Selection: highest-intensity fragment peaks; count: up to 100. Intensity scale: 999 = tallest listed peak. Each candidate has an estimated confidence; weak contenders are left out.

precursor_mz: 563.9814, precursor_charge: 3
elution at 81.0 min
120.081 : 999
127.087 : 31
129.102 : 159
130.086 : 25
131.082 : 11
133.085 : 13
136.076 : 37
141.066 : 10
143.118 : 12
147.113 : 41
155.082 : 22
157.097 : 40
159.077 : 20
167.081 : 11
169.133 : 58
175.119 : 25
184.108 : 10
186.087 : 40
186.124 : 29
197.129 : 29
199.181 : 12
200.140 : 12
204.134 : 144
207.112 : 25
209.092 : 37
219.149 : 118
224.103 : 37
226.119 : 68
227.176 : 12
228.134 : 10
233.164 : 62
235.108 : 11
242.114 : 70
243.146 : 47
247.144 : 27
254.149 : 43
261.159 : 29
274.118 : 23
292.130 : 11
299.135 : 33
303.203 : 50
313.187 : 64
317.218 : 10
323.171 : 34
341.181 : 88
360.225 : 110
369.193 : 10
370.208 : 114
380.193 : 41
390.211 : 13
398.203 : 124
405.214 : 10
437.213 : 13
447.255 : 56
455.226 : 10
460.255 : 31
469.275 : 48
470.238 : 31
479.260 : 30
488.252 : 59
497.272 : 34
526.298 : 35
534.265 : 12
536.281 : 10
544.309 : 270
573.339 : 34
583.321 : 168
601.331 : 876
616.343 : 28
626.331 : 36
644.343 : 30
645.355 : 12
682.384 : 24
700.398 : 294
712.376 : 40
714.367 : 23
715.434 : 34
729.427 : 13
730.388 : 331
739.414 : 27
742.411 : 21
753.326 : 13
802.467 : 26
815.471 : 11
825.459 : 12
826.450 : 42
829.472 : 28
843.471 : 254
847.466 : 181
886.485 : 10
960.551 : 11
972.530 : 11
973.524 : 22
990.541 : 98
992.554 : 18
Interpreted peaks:
- 120.081: Imm-F
- 127.087: internal GP-CO
- 129.102: y1-H2O
- 130.086: y1-NH3
- 147.113: y1
- 155.082: internal GP
- 157.097: internal VG
- 169.133: internal PV-CO
- 186.124: y2-H2O
- 197.129: internal PV
- 204.134: y2
- 207.112: internal SF-CO
- 219.149: internal FV-CO
- 224.103: internal GPS-H2O
- 226.119: b2-NH3
- 233.164: internal FL-CO
- 235.108: internal SF
- 242.114: internal GPS
- 243.146: b2
- 247.144: internal FV
- 254.149: internal PVG
- 261.159: internal FL
- 274.118: internal GSF-H2O
- 292.130: internal GSF
- 299.135: internal GPSG
- 303.203: y3
- 323.171: b3-NH3
- 341.181: internal PVGS
- 360.225: y4
- 398.203: internal PSGVG
- 405.214: internal GSFL
- 447.255: y5
- 479.260: b5-NH3
- 488.252: internal PVGSF
- 526.298: y6-H2O
- 544.309: y6
- 583.321: b6
- 601.331: y7
- 682.384: y8-H2O
- 700.398: y8
- 712.376: b7-H2O
- 730.388: b7
- 825.459: b8-H2O
- 826.450: b8-NH3
- 843.471: b8
- 847.466: y9
- 960.551: y10
- 972.530: b9-H2O
- 973.524: b9-NH3
- 990.541: b9
ID: NKPVGSFLFVGPSGVGK
Posterior probability: 99%
Mods: none; Formula: C79H124N20O21; Monoisotopic mass: 1688.9250 Da; Precursor error: -1.5 ppm; Matched intensity: 83%; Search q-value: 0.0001; Observed mass: 1688.922 Da; Order not shown by the fragments: N1-K2, P3-S6

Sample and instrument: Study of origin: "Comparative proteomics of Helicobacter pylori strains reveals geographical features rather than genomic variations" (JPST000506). Sample details: organism: Helicobacter pylori. Proteolytic enzyme: trypsin.